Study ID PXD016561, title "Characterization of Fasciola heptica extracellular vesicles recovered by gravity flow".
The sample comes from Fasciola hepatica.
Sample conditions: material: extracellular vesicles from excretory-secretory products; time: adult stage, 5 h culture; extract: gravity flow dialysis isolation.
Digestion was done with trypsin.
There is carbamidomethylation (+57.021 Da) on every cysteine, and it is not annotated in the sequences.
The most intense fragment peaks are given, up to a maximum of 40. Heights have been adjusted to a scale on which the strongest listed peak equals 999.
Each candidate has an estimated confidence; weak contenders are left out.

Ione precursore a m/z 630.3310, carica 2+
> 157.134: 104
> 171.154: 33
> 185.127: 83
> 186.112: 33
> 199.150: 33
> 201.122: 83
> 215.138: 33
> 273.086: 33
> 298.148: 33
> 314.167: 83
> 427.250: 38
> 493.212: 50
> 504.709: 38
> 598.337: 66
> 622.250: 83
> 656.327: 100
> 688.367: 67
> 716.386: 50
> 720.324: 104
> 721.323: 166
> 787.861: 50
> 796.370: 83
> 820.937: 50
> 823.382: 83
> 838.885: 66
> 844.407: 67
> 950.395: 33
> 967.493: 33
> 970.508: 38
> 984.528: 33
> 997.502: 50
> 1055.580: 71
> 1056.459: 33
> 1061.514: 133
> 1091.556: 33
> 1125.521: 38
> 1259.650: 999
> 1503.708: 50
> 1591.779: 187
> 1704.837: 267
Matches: {"VVDLINHM[Oxidation]FR": "90%"}
Elemental formula: C56H90N16O15S
Calculated monoisotopic mass: 1258.6492 Da
Intensity explained: 41%
Cleavages seen: 4 of 9
Neutral mass: 1258.647 Da
Stretches of unproven order: N6-R10
Assignments: 720.324 [y5], 1061.514 [y8], 314.167 [b3], 427.250 [b4], 656.327 [y5-CH4SO], 598.337 [prec-CH4SO²⁺], 1259.650 [prec]